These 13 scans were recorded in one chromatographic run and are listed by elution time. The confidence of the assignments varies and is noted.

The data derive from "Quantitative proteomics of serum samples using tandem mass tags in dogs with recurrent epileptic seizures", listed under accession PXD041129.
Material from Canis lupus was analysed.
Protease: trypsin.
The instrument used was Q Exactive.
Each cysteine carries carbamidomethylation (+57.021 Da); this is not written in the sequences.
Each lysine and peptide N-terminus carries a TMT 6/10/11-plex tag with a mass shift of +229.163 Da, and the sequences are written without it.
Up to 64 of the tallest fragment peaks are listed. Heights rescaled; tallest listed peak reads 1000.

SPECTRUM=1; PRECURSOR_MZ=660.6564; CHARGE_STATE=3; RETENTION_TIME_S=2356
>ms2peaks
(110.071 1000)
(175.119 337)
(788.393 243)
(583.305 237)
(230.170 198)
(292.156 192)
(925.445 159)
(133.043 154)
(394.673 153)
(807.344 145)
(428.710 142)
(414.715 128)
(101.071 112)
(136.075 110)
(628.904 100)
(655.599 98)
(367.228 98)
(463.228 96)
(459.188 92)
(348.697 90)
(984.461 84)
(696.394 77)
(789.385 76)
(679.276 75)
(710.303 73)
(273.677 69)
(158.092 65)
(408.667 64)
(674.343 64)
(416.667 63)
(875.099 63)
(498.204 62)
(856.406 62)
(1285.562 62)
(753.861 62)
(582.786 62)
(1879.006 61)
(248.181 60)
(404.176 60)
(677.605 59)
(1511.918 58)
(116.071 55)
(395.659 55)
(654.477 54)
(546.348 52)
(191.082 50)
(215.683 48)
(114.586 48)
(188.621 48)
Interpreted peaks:
y1 +R: 175.119
y5: 674.343
y6 +N: 788.393
y7 +H: 925.445
y7^2+: 463.228
b1 +H: 367.228
b3 +TD: 583.305
b3^2+: 292.156
b4 +L: 696.394
b4^2+: 348.697
b5 +C: 856.406
b5^2+: 428.710
b6 +Q: 984.461
y1-NH3: 158.092
imm(Q): 101.071
imm(H): 110.071
imm(C(cam)): 133.043
cleaved tag: 230.170
Assignment: HTDLCQAHNEELQR (99%)
Monoisotopic mass: 1978.9482 Da
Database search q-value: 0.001
Organism: Canis lupus
Termini: one end was not made by the enzyme

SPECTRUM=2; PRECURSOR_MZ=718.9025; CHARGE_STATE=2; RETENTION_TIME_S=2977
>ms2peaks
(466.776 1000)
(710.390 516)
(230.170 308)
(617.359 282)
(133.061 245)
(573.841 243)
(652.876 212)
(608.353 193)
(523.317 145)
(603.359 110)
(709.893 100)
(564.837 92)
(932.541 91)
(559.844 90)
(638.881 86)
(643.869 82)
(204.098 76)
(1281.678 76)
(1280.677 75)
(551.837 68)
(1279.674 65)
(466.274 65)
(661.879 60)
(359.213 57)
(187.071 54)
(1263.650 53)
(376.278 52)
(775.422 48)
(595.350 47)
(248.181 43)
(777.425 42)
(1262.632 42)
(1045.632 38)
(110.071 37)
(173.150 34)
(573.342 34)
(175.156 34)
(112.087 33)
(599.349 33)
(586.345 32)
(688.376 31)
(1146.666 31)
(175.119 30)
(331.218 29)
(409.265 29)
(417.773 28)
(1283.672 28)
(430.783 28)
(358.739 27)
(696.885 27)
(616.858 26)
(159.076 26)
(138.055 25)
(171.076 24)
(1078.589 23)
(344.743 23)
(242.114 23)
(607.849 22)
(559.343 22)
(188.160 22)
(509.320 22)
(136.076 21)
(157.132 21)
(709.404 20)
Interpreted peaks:
y1 +N: 133.061
y2 +A: 204.098
y8: 1078.589
b1 +E: 359.213
b4 +KTD: 932.541
b4^2+: 466.776
b5 +L: 1045.632
b5^2+: 523.317
b6 +T: 1146.666
b6^2+: 573.841
b7^2+ +S: 617.359
b8^2+ +A: 652.876
y2-NH3: 187.071
b6-H2O^2+: 564.837
b7-H2O^2+: 608.353
b8-H2O^2+: 643.869
a1: 331.218
prec-H2O^2+: 709.893
prec-NH3^2+: 710.390
internal SA: 159.076
cleaved tag: 230.170
Assignment: EKTDLTSAN (98%)
Monoisotopic mass: 1435.7924 Da
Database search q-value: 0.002
Organism: Canis lupus
Termini: one end was not made by the enzyme

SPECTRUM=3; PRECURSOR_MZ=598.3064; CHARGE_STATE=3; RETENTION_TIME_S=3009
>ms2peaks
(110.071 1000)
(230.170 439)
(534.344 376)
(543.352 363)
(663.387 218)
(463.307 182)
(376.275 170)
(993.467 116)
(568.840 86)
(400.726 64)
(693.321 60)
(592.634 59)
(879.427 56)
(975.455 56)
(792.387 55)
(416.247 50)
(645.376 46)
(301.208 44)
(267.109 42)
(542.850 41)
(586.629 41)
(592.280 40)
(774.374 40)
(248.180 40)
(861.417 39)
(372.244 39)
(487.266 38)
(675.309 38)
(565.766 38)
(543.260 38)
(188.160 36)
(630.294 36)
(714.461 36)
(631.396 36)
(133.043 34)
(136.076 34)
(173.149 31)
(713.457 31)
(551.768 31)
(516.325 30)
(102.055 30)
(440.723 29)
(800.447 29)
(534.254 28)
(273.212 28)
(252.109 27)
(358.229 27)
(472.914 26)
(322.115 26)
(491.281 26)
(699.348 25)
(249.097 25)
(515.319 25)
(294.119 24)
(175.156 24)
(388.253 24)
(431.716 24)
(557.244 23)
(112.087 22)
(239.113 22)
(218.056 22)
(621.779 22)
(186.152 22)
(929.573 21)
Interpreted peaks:
y1 +K: 376.275
y2 +S: 463.307
y3 +A: 534.344
y4 +E: 663.387
y5 +H: 800.447
y5^2+: 400.726
b2 +W(ox)C: 592.280
b3 +T: 693.321
b4 +V: 792.387
b5 +S: 879.427
b6 +N: 993.467
b7^2+ +H: 565.766
b8^2+ +E: 630.294
y4-H2O: 645.376
b3-H2O: 675.309
b4-H2O: 774.374
b5-H2O: 861.417
b6-H2O: 975.455
b8-NH3^2+: 621.779
prec-NH3^3+: 592.634
internal HE-CO: 239.113
internal HE-H2O: 249.097
internal NH: 252.109
internal HE: 267.109
imm(E): 102.055
imm(H): 110.071
imm(C(cam)): 133.043
cleaved tag: 230.170
Assignment: W(ox)CTVSNHEASK (70%)

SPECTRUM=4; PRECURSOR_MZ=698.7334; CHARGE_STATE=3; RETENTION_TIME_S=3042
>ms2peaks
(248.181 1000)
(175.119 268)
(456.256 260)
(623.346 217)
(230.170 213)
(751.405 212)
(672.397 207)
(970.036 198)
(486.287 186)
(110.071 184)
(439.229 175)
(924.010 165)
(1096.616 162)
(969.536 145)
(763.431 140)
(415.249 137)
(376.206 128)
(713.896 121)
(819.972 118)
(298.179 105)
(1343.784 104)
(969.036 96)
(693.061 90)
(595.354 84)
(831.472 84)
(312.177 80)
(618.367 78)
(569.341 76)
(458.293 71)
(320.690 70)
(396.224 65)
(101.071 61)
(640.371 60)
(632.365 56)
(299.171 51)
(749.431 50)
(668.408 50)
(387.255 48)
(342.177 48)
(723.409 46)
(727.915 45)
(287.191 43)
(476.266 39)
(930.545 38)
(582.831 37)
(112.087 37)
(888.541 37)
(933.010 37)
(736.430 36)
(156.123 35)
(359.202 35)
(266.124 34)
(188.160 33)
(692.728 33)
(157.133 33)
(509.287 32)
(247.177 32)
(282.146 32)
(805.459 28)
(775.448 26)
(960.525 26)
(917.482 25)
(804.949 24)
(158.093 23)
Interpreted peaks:
y1 +R: 175.119
y3 +PS: 359.202
y4 +P: 456.256
y5 +L: 569.341
y6 +V: 668.408
y7 +Y: 831.472
y8 +V: 930.545
y9^2+ +S: 509.287
y1-NH3: 158.093
y3-NH3: 342.177
y4-NH3: 439.229
y10-H2O: 1096.616
b7-H2O: 960.525
internal PPS: 282.146
imm(Q): 101.071
imm(H): 110.071
imm(R-NH3): 112.087
cleaved tag: 230.170
Assignment: ARGQAHQPSVYVLPPSR isolated at M+2 (90%)
Monoisotopic mass: 2091.1540 Da
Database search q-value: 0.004

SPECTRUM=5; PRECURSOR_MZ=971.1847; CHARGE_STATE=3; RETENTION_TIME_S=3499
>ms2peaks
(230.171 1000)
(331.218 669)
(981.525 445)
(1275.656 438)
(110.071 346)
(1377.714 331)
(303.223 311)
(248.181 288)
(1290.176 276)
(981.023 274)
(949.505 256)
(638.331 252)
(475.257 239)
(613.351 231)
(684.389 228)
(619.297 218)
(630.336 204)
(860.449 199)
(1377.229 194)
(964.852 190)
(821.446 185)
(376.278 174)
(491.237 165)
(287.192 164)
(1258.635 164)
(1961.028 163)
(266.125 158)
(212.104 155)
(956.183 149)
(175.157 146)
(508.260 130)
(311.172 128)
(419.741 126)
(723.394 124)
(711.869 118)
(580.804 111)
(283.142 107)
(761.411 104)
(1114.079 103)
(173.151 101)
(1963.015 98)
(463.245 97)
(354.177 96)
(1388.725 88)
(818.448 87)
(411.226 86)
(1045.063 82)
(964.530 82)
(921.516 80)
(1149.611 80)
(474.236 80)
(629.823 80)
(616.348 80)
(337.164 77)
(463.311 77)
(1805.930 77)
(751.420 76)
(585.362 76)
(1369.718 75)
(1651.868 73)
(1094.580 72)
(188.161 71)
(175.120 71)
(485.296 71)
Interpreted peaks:
y1 +K: 376.278
y2 +S: 463.311
y4 +EM: 723.394
y9: 1275.656
y9^2+: 638.331
y10 +L: 1388.725
y15: 1961.028
y15^2+: 981.023
y16^2+ +Q: 1045.063
y21^2+: 1290.176
y21^3+: 860.449
b1 +T: 331.218
b3 +PG: 485.296
b4 +Q: 613.351
b5 +A: 684.389
b6 +H: 821.446
b6^2+: 411.226
b7 +Q: 949.505
b7^2+: 475.257
b9^2+ +PN: 580.804
b10^2+ +V: 630.336
b11^2+ +Y: 711.869
b12^2+ +V: 761.411
y9-NH3: 1258.635
y9-NH3^2+: 629.823
b19-H2O^2+: 1149.611
a1: 303.223
a7: 921.516
prec-H2O^3+: 964.530
prec-NH3^3+: 964.852
internal PN: 212.104
internal HQ: 266.125
internal PGQ: 283.142
internal PNV: 311.172
internal QAH: 337.164
internal PGQA: 354.177
internal PNVY: 474.236
internal PGQAH: 491.237
internal PGQAHQ: 619.297
imm(H): 110.071
cleaved tag: 230.171
y15^2+ 13C: 981.525
Assignment: TPGQAHQPNVYVLPPSRDEMSK isolated at M+2 (99%)
Monoisotopic mass: 2908.5271 Da
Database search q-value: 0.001

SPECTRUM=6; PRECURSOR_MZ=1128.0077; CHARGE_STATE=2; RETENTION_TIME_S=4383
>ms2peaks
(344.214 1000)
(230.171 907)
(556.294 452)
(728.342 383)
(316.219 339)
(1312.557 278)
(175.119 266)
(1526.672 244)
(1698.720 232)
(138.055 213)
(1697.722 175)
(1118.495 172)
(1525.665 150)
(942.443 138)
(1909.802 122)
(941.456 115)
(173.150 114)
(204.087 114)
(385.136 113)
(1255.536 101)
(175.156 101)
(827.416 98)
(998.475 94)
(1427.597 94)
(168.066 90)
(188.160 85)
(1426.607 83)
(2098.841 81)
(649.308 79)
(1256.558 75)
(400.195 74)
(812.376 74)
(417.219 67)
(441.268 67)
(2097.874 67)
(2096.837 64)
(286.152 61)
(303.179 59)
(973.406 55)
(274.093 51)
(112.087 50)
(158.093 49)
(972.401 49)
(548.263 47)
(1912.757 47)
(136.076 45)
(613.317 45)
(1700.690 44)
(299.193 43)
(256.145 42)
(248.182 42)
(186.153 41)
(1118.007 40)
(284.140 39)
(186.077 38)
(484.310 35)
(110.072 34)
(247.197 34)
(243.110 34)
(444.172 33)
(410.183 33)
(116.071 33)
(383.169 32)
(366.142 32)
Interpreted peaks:
y1 +R: 175.119
y2 +Q: 303.179
y3 +N: 417.219
y4 +M: 548.263
y5 +T: 649.308
y6 +Y: 812.376
y7 +C: 972.401
y9 +PW: 1255.536
y10 +G: 1312.557
y11 +N: 1426.607
y12 +V: 1525.665
y14 +GD: 1697.722
y16 +PD: 1909.802
b1 +N: 344.214
b2 +P: 441.268
b3 +D: 556.294
b4 +G: 613.317
b5 +D: 728.342
b6 +V: 827.416
b7 +N: 941.456
b8 +G: 998.475
y1-NH3: 158.093
y2-NH3: 286.152
y3-NH3: 400.195
a1: 316.219
prec-H2O^2+: 1118.007
prec-NH3^2+: 1118.495
internal NQ: 243.110
internal PW-CO: 256.145
internal PW: 284.140
internal PDGD: 385.136
internal PWC: 444.172
imm(R-NH3): 112.087
imm(Y): 136.076
cleaved tag: 230.171
y7 13C: 973.406
y12 13C: 1526.672
y14 13C: 1698.720
Assignment: NPDGDVNGPWCYTMNQR isolated at M+2 (99%)
Monoisotopic mass: 2251.9942 Da
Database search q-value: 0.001
Organism: Canis lupus

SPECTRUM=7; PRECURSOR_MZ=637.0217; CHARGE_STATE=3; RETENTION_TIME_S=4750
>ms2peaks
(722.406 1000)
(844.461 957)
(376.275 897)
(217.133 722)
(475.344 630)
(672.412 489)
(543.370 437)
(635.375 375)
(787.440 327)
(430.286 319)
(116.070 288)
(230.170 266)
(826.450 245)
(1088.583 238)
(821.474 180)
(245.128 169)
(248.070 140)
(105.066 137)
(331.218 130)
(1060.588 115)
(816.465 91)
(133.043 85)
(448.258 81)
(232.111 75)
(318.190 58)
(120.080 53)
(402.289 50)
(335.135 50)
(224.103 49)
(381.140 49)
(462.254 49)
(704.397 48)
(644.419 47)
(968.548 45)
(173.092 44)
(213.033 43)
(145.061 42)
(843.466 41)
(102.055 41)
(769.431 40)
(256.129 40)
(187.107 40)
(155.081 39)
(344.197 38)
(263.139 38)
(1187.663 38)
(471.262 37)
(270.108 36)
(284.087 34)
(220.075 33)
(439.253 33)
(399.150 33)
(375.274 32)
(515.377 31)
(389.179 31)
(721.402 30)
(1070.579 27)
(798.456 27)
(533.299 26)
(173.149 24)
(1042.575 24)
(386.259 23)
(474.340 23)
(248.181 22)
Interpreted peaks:
y1 +K: 376.275
y2 +V: 475.344
y3 +C: 635.375
y3^2+: 318.190
y4 +S: 722.406
y5 +V: 821.474
y6 +F: 968.548
y7^2+ +P: 533.299
b1 +T: 331.218
b2 +V: 430.286
b3 +L: 543.370
b4 +E: 672.412
b5 +N(deam): 787.440
b6 +G: 844.461
b8 +PF: 1088.583
y4-H2O: 704.397
b5-H2O: 769.431
b6-H2O: 826.450
b8-H2O: 1070.579
a2: 402.289
a3: 515.377
a4: 644.419
a6: 816.465
a8: 1060.588
internal GP: 155.081
internal VS: 187.107
internal PF-CO: 217.133
internal SC-CO: 220.075
internal PF: 245.128
internal SC: 248.070
internal N(deam)GP: 270.108
internal PFV: 344.197
internal EN(deam)GP: 399.150
imm(E): 102.055
imm(F): 120.080
imm(C(cam)): 133.043
cleaved tag: 230.170
Assignment: TVLEN(deam)GPFVSCVK (99%)
Monoisotopic mass: 1908.0432 Da
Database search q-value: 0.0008

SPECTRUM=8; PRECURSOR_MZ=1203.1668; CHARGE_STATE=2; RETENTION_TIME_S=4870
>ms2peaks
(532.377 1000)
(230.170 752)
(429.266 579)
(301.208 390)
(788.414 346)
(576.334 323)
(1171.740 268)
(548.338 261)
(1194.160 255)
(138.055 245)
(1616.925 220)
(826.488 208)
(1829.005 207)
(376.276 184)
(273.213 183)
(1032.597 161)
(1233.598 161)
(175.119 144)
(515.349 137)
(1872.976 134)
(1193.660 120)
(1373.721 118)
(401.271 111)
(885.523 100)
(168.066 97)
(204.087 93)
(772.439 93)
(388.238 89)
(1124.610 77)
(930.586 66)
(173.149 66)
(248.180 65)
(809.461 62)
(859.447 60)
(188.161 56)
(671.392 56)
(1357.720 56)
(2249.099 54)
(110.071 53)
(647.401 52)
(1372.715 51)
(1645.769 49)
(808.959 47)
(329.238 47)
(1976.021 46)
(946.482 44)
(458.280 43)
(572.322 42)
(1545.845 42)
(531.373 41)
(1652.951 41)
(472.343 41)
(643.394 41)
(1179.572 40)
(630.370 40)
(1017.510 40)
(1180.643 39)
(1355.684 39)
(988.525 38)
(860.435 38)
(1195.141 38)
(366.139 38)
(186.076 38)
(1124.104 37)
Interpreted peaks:
y1 +R: 175.119
y2 +K: 532.377
y3 +D: 647.401
y6 +GLI: 930.586
y8 +LQ: 1171.740
y13: 1616.925
y13^2+: 808.959
y15 +PD: 1829.005
y16^2+ +F: 988.525
b1 +A: 301.208
b2 +Q: 429.266
b3 +F: 576.334
b5 +PD: 788.414
b6 +A: 859.447
b7 +S: 946.482
b8 +A: 1017.510
b10 +TD: 1233.598
b16: 1872.976
y2-NH3: 515.349
y3-NH3: 630.370
a1: 273.213
a2: 401.271
a3: 548.338
prec-H2O^2+: 1193.660
prec-NH3^2+: 1194.160
cleaved tag: 230.170
y13^2+ 13C: 809.461
Assignment: AQFPDASATDLQGLIDKR isolated at M+1 (99%)
Monoisotopic mass: 2403.3164 Da
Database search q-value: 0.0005
Organism: Canis lupus

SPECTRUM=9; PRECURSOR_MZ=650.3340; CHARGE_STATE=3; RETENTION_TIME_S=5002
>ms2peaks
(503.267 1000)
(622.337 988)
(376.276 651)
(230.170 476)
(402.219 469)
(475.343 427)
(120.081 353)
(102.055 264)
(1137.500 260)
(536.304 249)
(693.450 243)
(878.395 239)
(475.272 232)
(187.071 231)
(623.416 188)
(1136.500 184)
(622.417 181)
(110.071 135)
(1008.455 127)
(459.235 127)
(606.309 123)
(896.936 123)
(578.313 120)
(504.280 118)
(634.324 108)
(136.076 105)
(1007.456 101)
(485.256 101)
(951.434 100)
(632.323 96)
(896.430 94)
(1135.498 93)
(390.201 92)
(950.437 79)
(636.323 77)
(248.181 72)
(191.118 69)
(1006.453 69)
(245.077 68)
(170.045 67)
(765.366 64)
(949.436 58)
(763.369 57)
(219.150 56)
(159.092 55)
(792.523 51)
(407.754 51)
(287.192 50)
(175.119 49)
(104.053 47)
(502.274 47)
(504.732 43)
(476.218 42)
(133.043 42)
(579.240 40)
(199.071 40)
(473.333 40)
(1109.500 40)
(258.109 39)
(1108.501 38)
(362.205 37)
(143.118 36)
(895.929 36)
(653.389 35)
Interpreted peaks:
y1 +K: 376.276
y2 +V: 475.343
y3 +F: 622.417
y4 +A: 693.450
y5 +V: 792.523
y8^2+ +AGE(na): 536.304
b1 +C: 390.201
b3 +LM: 634.324
b4 +E: 763.369
b5 +D: 878.395
b6 +A: 949.436
b7 +G: 1006.453
a1: 362.205
imm(E): 102.055
imm(M): 104.053
imm(F): 120.081
imm(C(cam)): 133.043
cleaved tag: 230.170
Assignment: CLMEDAGEVAFVK plus a sodium ion in place of a proton (+21.982 Da), site not determined (90%)

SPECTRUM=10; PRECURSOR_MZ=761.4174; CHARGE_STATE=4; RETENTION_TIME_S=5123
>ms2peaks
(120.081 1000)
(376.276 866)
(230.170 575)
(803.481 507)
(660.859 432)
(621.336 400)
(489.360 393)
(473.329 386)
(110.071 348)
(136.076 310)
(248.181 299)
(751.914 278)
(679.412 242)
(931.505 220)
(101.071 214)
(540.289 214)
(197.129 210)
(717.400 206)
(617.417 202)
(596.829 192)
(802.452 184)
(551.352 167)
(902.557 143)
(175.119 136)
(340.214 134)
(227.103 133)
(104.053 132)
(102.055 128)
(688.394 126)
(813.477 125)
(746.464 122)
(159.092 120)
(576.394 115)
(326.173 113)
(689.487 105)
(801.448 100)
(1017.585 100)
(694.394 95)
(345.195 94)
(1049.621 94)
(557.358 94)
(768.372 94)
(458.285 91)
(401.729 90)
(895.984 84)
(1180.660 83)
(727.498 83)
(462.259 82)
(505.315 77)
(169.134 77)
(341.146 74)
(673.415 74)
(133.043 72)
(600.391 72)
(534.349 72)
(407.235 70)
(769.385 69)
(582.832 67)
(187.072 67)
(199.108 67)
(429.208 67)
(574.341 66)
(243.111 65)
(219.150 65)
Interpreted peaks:
y1 +K: 376.276
y2 +L: 489.360
y3 +Q: 617.417
y4 +E: 746.464
y5 +G: 803.481
y6 +V: 902.557
y7 +F: 1049.621
y8 +M: 1180.660
b3 +ALH: 551.352
b4 +Q: 679.412
b8^2+: 540.289
b9^2+ +L: 596.829
b10^2+ +Q: 660.859
b11^2+ +L: 717.400
b15^2+: 895.984
b16^2+ +A: 931.505
y3-NH3: 600.391
b12-H2O^2+: 751.914
b13-H2O^2+: 801.448
internal GE: 187.072
internal GNA: 243.111
imm(Q): 101.071
imm(E): 102.055
imm(M): 104.053
imm(H): 110.071
imm(F): 120.081
cleaved tag: 230.170
Assignment: ALHQPSSELQLSVGNAMFVGEQLK isolated at M+1 (99%)
Monoisotopic mass: 3040.6421 Da
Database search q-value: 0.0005
Organism: Canis lupus

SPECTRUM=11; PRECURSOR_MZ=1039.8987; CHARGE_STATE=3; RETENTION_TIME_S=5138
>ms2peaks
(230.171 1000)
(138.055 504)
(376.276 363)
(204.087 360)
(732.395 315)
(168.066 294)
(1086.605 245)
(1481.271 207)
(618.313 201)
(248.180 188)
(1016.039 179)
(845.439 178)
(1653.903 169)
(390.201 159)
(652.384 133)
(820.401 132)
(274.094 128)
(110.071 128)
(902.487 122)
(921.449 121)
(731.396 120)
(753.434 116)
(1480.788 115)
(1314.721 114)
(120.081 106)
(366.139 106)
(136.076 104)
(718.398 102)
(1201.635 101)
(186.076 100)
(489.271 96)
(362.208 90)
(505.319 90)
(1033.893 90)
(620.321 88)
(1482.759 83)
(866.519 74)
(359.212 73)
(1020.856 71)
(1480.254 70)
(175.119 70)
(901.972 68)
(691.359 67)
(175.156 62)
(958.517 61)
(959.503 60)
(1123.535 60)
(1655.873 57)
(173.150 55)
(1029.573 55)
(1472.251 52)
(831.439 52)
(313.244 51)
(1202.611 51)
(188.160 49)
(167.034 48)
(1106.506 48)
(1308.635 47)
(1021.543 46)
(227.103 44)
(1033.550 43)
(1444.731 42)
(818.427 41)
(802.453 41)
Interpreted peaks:
y1 +K: 376.276
y2 +E: 505.319
y3 +F: 652.384
y4 +T: 753.434
y5 +L: 866.519
y6 +Y: 1029.573
y7 +G: 1086.605
y8 +N(deam): 1201.635
y9 +I: 1314.721
y12 +PEI: 1653.903
b1 +C: 390.201
b2 +V: 489.271
b3 +E: 618.313
b4 +I: 731.396
b5 +S: 818.427
b7 +CQ: 1106.506
b8^2+ +K: 732.395
b10^2+ +PE: 845.439
b11^2+ +I: 901.972
b12^2+ +I: 958.517
b13^2+ +N(deam): 1016.039
a1: 362.208
prec-H2O^3+: 1033.550
prec-NH3^3+: 1033.893
internal PE: 227.103
imm(F): 120.081
imm(Y): 136.076
cleaved tag: 230.171
Assignment: CVEISCQKPEIIN(deam)GYLTFEK isolated at M+1 (90%)
Monoisotopic mass: 3115.6542 Da
Organism: Canis lupus

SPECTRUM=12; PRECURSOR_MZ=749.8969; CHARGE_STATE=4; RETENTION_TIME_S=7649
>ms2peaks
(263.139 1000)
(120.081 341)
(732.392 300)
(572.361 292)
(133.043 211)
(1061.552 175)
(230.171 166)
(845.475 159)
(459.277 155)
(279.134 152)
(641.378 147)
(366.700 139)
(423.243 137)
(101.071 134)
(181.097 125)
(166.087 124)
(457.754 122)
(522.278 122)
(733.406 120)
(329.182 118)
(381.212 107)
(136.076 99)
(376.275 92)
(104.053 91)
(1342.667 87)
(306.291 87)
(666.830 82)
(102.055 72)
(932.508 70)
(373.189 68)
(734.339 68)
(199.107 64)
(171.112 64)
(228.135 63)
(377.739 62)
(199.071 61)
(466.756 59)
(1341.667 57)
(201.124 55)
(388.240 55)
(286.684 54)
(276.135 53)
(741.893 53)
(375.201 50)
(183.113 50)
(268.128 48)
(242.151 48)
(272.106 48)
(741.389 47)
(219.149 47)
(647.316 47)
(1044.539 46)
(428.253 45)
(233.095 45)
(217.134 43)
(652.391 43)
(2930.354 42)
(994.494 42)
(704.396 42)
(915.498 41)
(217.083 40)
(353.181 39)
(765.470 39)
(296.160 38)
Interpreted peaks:
y1 +F: 166.087
y2 +P: 263.139
b2 +AS: 388.240
b3 +A: 459.277
b4 +L: 572.361
b5 +C: 732.392
b6 +L: 845.475
b7 +S: 932.508
b8 +E: 1061.552
y3-H2O: 373.189
a5: 704.396
internal GL: 171.112
internal PT-H2O: 181.097
internal LS-H2O: 183.113
internal SE-H2O: 199.071
internal PT: 199.107
internal LS: 201.124
internal SE: 217.083
internal QV: 228.135
internal MT: 233.095
internal LQ: 242.151
internal FQ: 276.135
internal SLQ: 329.182
internal QVF: 375.201
internal SLQV: 428.253
imm(Q): 101.071
imm(E): 102.055
imm(M): 104.053
imm(F): 120.081
imm(C(cam)): 133.043
cleaved tag: 230.171
Assignment: ASALCLSEMTGLGLSPTISLQVFQPF (90%)
Monoisotopic mass: 2995.5602 Da
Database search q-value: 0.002
Termini: one end was not made by the enzyme

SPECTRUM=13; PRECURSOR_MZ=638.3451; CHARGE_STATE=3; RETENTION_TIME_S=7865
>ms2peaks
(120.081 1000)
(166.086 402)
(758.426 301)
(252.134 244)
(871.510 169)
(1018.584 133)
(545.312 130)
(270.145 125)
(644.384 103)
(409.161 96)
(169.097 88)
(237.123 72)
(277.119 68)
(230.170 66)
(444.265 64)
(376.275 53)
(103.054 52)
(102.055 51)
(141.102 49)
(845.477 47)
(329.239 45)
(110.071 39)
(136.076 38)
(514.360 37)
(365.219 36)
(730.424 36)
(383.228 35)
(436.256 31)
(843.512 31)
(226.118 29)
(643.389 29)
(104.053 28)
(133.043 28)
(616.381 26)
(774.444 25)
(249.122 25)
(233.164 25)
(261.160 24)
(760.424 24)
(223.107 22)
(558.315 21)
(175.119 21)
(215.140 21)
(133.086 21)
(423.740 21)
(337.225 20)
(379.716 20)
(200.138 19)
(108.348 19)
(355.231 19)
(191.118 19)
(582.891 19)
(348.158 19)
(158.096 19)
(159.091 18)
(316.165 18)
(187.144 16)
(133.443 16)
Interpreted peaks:
y1 +F: 166.086
y2 +A: 237.123
b1 +V: 329.239
b2 +D: 444.265
b3 +T: 545.312
b4 +V: 644.384
b5 +N: 758.426
b6 +L: 871.510
b7 +F: 1018.584
y3-H2O: 348.158
a6: 843.512
internal PA-CO: 141.102
internal PA: 169.097
internal TL-CO: 187.144
internal TL: 215.140
internal LF-CO: 233.164
internal FE-CO: 249.122
internal PAT-H2O: 252.134
internal LF: 261.160
internal PAT: 270.145
internal FE: 277.119
internal FPA: 316.165
internal PATL: 383.228
imm(E): 102.055
imm(F): 120.081
cleaved tag: 230.170
Assignment: VDTVNLFPATLFEAF (99%)
Monoisotopic mass: 1912.0185 Da
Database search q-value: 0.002
Termini: one end was not made by the enzyme